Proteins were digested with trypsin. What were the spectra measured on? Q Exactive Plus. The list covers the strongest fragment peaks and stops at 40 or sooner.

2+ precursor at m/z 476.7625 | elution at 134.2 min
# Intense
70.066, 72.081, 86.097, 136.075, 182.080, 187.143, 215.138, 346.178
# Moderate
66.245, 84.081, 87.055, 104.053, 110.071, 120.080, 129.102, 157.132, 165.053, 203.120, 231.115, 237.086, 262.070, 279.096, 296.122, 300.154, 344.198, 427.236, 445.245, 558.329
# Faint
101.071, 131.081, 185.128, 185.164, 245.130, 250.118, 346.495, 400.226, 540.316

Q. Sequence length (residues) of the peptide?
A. Peptide length = 8 residues.

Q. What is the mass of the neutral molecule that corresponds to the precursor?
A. 951.510 Da; that is (m/z − 1.00728) times 2.

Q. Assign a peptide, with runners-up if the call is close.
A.
* TLMVLVNY (confidence 0.99)

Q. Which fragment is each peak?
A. 86.10 (immonium L/I), 72.08 (immonium V), 187.14 (a2), 136.08 (immonium Y), 346.18 (b3), 215.14 (b2), 182.08 (y1), 445.25 (b4), 231.12 (int. MV), 279.10 (y2-NH3), 344.20 (int. LMV), 87.06 (immonium N), 296.12 (y2), 427.24 (b4-H2O), 104.05 (immonium M), 203.12 (int. MV-CO), 558.33 (b5), 540.32 (b5-H2O), 245.13 (int. LM)